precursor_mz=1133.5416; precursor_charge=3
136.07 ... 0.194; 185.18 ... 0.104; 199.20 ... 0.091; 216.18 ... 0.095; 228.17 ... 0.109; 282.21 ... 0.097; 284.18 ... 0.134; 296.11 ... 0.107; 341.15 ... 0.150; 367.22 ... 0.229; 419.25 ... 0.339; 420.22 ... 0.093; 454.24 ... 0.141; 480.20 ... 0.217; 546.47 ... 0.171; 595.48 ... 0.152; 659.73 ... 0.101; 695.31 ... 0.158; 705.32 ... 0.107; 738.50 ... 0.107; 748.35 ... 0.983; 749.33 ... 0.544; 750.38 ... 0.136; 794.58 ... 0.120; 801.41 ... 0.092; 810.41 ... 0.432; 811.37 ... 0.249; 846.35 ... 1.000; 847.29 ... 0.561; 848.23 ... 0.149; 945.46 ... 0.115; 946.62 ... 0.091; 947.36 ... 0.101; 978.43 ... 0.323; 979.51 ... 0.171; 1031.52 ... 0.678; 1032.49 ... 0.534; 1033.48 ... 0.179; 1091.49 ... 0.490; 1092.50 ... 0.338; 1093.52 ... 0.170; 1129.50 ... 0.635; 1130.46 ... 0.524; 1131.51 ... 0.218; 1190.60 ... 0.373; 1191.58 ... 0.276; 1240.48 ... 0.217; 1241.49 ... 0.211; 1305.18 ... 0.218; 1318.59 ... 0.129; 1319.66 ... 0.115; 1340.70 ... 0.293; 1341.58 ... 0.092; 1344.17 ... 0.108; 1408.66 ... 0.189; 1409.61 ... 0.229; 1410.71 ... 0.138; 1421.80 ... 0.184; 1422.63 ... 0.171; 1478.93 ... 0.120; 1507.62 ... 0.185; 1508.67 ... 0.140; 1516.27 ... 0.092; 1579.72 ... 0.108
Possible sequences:
1. ASHALSQDPAIVQSSLGSAASYQPSVPYS(+79.97)PFR (confidence 0.98)
Mods: phosphorylation on S29
Formula: C147H225N40O51P
Precursor mass error: +1.5 ppm
Matched peaks:
136.07 ... 0.194 imm. Y; 185.18 ... 0.104 ?; 199.20 ... 0.091 ?; 216.18 ... 0.095 ?; 228.17 ... 0.109 ?; 282.21 ... 0.097 ?; 284.18 ... 0.134 b6++; 296.11 ... 0.107 b3; 341.15 ... 0.150 ?; 367.22 ... 0.229 b4; 419.25 ... 0.339 y3; 420.22 ... 0.093 y3 iso1; 454.24 ... 0.141 b9++; 480.20 ... 0.217 b5; 546.47 ... 0.171 b11++; 595.48 ... 0.152 ?; 659.73 ... 0.101 ?; 695.31 ... 0.158 b7; 705.32 ... 0.107 y12-H3PO4++; 738.50 ... 0.107 ?; 748.35 ... 0.983 y6-H3PO4; 749.33 ... 0.544 y5; 750.38 ... 0.136 y5 iso1; 794.58 ... 0.120 b16-H2O++; 801.41 ... 0.092 ?; 810.41 ... 0.432 b8; 811.37 ... 0.249 b8 iso1; 846.35 ... 1.000 y6; 847.29 ... 0.561 y6 iso1; 848.23 ... 0.149 ?; 945.46 ... 0.115 y7; 946.62 ... 0.091 ?; 947.36 ... 0.101 ?; 978.43 ... 0.323 b10; 979.51 ... 0.171 b10 iso1; 1031.52 ... 0.678 y9-H3PO4; 1032.49 ... 0.534 y8; 1033.48 ... 0.179 y8 iso1; 1091.49 ... 0.490 b11; 1092.50 ... 0.338 b11 iso1; 1093.52 ... 0.170 ?; 1129.50 ... 0.635 y9; 1130.46 ... 0.524 y9 iso1; 1131.51 ... 0.218 ?; 1190.60 ... 0.373 b12; 1191.58 ... 0.276 b12 iso1; 1240.48 ... 0.217 y10-NH3; 1241.49 ... 0.211 y10-NH3 iso1; 1305.18 ... 0.218 ?; 1318.59 ... 0.129 b13; 1319.66 ... 0.115 b13 iso1; 1340.70 ... 0.293 ?; 1341.58 ... 0.092 ?; 1344.17 ... 0.108 ?; 1408.66 ... 0.189 ?; 1409.61 ... 0.229 y12-H3PO4; 1410.71 ... 0.138 y12-H3PO4 iso1; 1421.80 ... 0.184 ?; 1422.63 ... 0.171 ?; 1478.93 ... 0.120 ?; 1507.62 ... 0.185 y12; 1508.67 ... 0.140 y12 iso1; 1516.27 ... 0.092 ?; 1579.72 ... 0.108 ?

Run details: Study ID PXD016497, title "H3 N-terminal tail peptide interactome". The biological material was derived from Xenopus laevis. Recorded for this sample: material: egg extract; extract: biotinylated H3.3 N-terminal tail peptide pull-down, streptavidin beads. Digest: trypsin. The fragmentation method was HCD, and the measurements were made on Orbitrap Fusion. Fragment masses are of low resolution, good to about 0.5 m/z.